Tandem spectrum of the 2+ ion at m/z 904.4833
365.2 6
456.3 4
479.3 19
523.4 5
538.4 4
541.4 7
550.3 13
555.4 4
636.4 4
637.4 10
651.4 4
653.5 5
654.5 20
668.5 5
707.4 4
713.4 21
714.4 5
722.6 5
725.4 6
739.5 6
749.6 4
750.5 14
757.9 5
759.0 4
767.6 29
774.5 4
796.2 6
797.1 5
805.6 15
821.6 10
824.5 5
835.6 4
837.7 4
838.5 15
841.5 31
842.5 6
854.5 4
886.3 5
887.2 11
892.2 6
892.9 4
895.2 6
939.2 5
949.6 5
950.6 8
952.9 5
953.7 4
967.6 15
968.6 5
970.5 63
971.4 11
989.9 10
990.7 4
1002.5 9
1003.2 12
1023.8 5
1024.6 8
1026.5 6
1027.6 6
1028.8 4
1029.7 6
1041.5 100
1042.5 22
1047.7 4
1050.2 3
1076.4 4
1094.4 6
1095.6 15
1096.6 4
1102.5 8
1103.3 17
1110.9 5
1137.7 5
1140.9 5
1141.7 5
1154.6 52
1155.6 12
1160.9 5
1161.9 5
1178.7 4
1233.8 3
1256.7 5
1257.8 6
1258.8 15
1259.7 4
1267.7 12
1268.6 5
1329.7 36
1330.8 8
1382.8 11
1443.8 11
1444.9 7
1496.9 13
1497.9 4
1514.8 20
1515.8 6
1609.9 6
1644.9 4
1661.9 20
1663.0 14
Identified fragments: 365.2 -> y3 | 479.3 -> y4 | 550.3 -> y5 | 713.4 -> y6 | 841.5 -> y7 | 970.5 -> y8 | 1041.5 -> y9 | 1154.6 -> y10 | 1267.7 -> y11 | 1382.8 -> y12 | 1609.9 -> y14 | 805.6 -> y14(2+) | 541.4 -> b5 | 654.5 -> b6 | 767.6 -> b7 | 838.5 -> b8 | 967.6 -> b9 | 1095.6 -> b10 | 1258.8 -> b11 | 1329.7 -> b12 | 1443.8 -> b13 | 1514.8 -> b14 | 1661.9 -> b15 | 824.5 -> y7-17 | 1024.6 -> y9-17 | 1137.7 -> y10-17 | 523.4 -> b5-18 | 636.4 -> b6-18 | 637.4 -> b6-17 | 749.6 -> b7-18 | 750.5 -> b7-17 | 821.6 -> b8-17 | 949.6 -> b9-18 | 950.6 -> b9-17 | 1644.9 -> b15-17 | 739.5 -> a7 | 1496.9 -> y13 or b14-18 | 714.4 -> y6 iso1 | 842.5 -> y7 iso1 | 968.6 -> b9 iso1 | 971.4 -> y8 iso1 | 1042.5 -> y9 iso1 | 1096.6 -> b10 iso1 | 1155.6 -> y10 iso1 | 1259.7 -> b11 iso1 | 1268.6 -> y11 iso1 | 1330.8 -> b12 iso1 | 1444.9 -> b13 iso1 | 1515.8 -> b14 iso1 | 1663.0 -> b15 iso1
Best candidate: VVINDLLAEQYANAFK, probability 99%
Mods: none
Chemical formula: C83H130N20O25
Calculated mass: 1806.9516 Da
Matched intensity: 74%
Bond coverage: 13 of 15
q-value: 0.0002
Precursor neutral mass: 1806.952 Da

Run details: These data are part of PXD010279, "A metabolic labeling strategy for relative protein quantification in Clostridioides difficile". Taxon: Clostridioides difficile 630. Proteins were proteolysed with trypsin. How were the spectra acquired? On LTQ Orbitrap Velos, using CID. Fragment masses are of low resolution, good to about 0.5 m/z.